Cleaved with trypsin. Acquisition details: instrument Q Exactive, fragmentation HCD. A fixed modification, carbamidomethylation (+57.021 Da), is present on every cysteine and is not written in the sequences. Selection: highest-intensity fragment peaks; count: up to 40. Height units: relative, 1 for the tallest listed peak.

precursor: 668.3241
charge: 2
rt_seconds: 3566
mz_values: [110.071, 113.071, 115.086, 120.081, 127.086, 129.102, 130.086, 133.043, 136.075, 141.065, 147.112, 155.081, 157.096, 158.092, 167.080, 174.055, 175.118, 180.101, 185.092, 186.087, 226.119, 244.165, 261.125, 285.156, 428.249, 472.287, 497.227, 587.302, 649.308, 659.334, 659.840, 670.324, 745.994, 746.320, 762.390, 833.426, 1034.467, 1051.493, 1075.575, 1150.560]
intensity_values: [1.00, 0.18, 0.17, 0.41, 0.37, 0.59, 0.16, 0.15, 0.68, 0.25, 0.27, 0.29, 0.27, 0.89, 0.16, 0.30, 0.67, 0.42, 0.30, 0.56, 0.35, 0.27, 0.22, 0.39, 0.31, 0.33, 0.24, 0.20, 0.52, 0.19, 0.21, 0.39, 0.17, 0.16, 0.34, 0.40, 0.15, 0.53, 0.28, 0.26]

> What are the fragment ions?
ion	m/z
y1	175.118
y5	649.308
y6	762.390
y7	833.426
y8	1051.493
y9	1150.560
b2	186.087
b3	285.156
y8-NH3	1034.467
b6-NH3	670.324
a2	158.092
LSNL internal	428.249
immonium C(cam)	133.043

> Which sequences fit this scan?
NAVW[+31.9898]ALSNLCR - probable, 90%

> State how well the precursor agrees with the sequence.
Calculated m/z: 668.3273; error: -4.8 ppm.

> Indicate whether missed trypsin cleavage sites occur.
The peptide contains none.

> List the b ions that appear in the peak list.
b2 and b3.